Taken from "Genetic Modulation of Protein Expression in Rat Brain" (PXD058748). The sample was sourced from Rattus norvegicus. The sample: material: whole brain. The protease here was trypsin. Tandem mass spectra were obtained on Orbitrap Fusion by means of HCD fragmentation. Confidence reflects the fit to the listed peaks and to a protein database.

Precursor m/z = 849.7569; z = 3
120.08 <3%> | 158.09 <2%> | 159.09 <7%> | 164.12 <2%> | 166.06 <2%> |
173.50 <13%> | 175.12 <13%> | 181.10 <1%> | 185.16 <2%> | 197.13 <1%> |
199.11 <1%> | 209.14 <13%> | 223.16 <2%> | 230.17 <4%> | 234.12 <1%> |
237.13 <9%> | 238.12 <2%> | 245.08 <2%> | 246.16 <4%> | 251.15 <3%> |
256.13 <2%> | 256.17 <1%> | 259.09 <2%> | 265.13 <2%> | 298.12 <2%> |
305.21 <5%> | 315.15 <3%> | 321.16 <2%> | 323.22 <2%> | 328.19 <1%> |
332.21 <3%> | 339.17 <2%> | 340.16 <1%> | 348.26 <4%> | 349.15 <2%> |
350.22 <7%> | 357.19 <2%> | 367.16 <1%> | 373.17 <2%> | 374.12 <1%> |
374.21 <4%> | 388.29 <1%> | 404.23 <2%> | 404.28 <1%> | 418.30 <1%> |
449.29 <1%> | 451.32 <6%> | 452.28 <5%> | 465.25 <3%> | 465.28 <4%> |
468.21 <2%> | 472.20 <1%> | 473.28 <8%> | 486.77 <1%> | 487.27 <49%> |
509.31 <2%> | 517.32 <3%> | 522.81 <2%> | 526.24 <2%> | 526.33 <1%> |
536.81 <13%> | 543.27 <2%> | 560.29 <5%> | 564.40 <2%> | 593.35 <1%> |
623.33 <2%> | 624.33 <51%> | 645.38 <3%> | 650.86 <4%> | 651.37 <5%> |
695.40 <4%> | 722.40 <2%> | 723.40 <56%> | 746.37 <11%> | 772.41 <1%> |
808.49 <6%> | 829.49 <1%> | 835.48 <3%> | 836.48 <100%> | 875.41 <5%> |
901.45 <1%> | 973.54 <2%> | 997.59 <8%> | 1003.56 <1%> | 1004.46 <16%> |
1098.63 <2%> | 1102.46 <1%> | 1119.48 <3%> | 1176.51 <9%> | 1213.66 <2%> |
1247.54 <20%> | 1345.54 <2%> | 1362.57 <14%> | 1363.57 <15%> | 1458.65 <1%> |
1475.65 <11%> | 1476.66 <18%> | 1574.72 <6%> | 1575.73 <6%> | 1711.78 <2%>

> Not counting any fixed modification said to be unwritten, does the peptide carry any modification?
Yes. To be listed: a TMTpro tag on the N-terminus.

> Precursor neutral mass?
2546.249 Da; that is (m/z − 1.00728) times 3.

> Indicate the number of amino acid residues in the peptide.
Its length is 19 residues.

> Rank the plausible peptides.
(tmtpro)-FGDVLHVIDAGDEEWWQAR - very high

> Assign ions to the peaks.
120.08 is immonium F; 158.09 is y1-NH3; 159.09 is immonium W; 175.12 is y1; 209.14 is int HV-CO; 223.16 is int LH-CO; 237.13 is int HV; 245.08 is int DE; 246.16 is y2; 251.15 is int LH; 259.09 is int EE; 305.21 is cleaved tag; 315.15 is int WQ; 328.19 is int DVL; 350.22 is int VLH; 357.19 is y3-NH3; 373.17 is int WW; 374.12 is int DEE; 374.21 is y3; 449.29 is int VLHV; 452.28 is b1; 465.25 is int DVLH; 487.27 is b6^2; 509.31 is b2; 536.81 is b7^2; 543.27 is y4-NH3; 560.29 is y4; 593.35 is b8^2; 624.33 is b3; 650.86 is b9^2; 651.37 is b9^2 isotope; 695.40 is a4; 723.40 is b4; 746.37 is y5; 772.41 is b12^2; 808.49 is a5; 836.48 is b5; 875.41 is y6; 901.45 is b14^2; 973.54 is b6; 1004.46 is y7; 1102.46 is y8-NH3; 1119.48 is y8; 1176.51 is y9; 1247.54 is y10; 1345.54 is y11-NH3; 1362.57 is y11; 1363.57 is y11 isotope; 1475.65 is y12; 1476.66 is y12 isotope; 1574.72 is y13; 1575.73 is y13 isotope; 1711.78 is y14

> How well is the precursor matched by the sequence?
Against the calculated m/z of 849.7578, the error is -1.0 ppm.